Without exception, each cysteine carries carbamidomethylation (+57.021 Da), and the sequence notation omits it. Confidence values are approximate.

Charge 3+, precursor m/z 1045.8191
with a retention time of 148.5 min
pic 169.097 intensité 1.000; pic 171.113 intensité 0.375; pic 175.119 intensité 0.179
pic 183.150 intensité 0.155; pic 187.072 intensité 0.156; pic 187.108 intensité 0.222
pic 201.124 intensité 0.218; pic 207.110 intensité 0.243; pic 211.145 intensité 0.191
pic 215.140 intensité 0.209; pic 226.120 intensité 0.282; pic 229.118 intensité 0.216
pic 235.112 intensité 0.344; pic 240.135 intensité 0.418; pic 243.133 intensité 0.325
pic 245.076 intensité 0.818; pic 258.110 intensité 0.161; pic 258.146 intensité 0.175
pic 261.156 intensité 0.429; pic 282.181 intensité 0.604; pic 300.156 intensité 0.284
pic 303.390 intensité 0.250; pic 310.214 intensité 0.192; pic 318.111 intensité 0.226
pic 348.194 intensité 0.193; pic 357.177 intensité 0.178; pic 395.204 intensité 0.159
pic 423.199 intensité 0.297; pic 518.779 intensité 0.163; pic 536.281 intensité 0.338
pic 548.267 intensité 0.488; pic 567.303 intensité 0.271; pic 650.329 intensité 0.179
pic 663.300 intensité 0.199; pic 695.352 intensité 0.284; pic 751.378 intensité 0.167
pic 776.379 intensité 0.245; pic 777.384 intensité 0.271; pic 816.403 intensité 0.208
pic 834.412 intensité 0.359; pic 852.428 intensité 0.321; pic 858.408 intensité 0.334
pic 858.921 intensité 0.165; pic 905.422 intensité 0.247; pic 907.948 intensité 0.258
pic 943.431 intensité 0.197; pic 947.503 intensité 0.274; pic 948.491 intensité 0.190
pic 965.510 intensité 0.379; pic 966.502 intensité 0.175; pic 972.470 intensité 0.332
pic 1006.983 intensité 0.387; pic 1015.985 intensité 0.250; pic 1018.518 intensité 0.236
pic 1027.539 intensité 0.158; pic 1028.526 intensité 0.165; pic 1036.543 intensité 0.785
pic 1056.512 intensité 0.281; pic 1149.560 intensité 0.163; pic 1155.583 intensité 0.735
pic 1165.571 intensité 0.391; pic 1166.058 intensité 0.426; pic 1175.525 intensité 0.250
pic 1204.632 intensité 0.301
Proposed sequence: AYLASGQHDLVPHYYVESIADLMEGLED
Chance of being right: 0.90
PTMs: none
Explained intensity: 30%
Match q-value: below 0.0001
Organism: Felis catus
Observed mass: 3134.435 Da
Interpreted peaks: a2+ 207.110; b2+ 235.112; y2-H2O+ 245.076; IAD internal 300.156; LVP internal 310.214; MEG internal 318.111; b3+ 348.194; b13++ 695.352; b15++ 858.408; b16++ 907.948; b9+ 943.431; b17++ 972.470; b18-H2O++ 1006.983; b18++ 1015.985; b10+ 1056.512; b11+ 1155.583; b21++ 1165.571

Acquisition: The sample was taken from Felis catus. Tissue homogenized in 8 M urea, reduced (TCEP), alkylated (iodoacetamide), trypsin digested, C18 cleaned; nanoLC DDA on Q Exactive HF, mostly 4 h gradients, three replicate runs per tissue. The digest was prepared with trypsin. Acquisition: HCD on Q Exactive HF.